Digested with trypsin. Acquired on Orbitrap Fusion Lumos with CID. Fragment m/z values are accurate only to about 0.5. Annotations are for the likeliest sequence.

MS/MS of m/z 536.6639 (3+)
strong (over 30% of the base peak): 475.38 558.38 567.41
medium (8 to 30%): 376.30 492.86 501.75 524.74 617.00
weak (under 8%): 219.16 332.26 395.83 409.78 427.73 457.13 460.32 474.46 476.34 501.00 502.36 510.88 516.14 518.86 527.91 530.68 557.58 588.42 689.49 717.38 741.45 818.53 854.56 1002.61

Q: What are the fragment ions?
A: 376.30 y1+, 475.38 y2+, 588.42 y3+, 818.53 b6+, 460.32 b7++, 510.88 b8++, 567.41 b9++, 1002.61 b8-H2O+, 501.75 b8-H2O++, 558.38 b9-H2O++, 617.00 b10++ or y9-H2O++, 530.68 precursor-H2O+++, 476.34 y2+ isotope

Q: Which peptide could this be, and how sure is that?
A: (+229.16)-GAEFALTTIVK(+229.16) [firm, 98%]

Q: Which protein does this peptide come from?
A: TATA-binding protein-associated factor 172 (BTAF1, O14981), residues 1026 to 1036.

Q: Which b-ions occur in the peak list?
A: b6, b7, b8 and b9.

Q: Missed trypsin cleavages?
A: Missed sites: 0.

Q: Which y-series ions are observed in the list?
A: y1, y2 and y3.